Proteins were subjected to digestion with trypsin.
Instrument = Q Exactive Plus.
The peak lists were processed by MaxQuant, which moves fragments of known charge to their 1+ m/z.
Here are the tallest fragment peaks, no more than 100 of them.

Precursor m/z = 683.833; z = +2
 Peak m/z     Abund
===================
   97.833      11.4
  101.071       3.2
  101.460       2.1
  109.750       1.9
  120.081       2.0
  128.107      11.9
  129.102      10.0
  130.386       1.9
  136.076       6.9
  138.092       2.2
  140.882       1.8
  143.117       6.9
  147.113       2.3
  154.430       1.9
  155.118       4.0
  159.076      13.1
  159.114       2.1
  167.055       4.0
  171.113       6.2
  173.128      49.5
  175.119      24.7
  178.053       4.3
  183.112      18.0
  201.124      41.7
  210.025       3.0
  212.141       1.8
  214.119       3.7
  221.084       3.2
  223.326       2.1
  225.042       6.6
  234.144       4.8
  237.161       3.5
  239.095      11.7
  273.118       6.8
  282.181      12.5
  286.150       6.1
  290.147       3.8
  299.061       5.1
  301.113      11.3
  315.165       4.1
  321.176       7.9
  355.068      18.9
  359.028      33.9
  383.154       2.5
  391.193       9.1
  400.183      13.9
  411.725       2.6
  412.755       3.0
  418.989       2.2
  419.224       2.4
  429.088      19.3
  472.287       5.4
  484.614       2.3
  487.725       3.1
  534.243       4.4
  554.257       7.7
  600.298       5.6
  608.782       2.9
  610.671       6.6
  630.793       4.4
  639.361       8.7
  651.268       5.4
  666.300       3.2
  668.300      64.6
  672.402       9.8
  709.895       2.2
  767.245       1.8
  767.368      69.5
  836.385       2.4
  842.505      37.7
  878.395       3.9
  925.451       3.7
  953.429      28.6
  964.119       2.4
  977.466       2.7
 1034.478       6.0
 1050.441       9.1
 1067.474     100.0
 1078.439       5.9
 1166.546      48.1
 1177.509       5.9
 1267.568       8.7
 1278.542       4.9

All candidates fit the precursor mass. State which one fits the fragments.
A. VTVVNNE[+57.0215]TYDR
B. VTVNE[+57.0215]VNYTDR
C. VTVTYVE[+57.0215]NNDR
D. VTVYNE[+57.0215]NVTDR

B, peptide VTVNE[+57.0215]VNYTDR. Number of matched b and y ions: 8 for A, 12 for B, 7 for C and 8 for D.

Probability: 90%
Labelled peaks:
- 175.119: y1
- 290.147: y2
- 391.193: y3
- 554.257: y4
- 668.300: y5
- 767.368: y6
- 953.429: y7
- 1067.474: y8
- 534.243: y8++
- 1166.546: y9
- 201.124: b2
- 600.298: b5
- 273.118: y2-NH3
- 651.268: y5-NH3
- 1050.441: y8-NH3
- 183.112: b2-H2O
- 282.181: b3-H2O
- 173.128: a2
- 214.119: VN internal
- 301.113: NE[+57.0215] internal
- 315.165: TVN internal
- 400.183: VNE[+57.0215] internal
- 136.076: Y immonium